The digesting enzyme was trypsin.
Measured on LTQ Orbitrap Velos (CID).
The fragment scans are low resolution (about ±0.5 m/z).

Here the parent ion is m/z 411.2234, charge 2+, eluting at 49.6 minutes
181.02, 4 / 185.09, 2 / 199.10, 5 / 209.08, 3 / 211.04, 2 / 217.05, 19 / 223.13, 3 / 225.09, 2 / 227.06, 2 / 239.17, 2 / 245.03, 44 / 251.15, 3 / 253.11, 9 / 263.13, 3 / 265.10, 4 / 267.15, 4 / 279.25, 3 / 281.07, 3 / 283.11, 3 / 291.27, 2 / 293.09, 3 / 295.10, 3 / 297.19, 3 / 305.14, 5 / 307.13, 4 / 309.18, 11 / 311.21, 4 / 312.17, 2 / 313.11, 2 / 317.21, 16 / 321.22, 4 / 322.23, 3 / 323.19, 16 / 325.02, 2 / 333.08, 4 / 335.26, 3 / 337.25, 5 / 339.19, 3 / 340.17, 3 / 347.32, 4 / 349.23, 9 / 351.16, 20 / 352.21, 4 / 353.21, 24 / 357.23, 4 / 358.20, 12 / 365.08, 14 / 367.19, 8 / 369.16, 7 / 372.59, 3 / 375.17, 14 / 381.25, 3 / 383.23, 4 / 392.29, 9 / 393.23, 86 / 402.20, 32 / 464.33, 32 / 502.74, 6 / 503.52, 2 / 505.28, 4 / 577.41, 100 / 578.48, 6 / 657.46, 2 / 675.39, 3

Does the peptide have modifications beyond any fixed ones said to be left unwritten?
No modifications to list.

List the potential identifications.
- DELFGLK, probability 99%

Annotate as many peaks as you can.
217.05 a2 | 227.06 b2-H2O | 245.03 b2 | 317.21 y3 | 358.20 b3 | 402.20 precursor-H2O++ | 464.33 y4 | 505.28 b4 | 577.41 y5 | 578.48 y5 iso1 | 675.39 b6

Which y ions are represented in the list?
y3, y4 and y5.

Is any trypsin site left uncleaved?
Missed cleavages: none.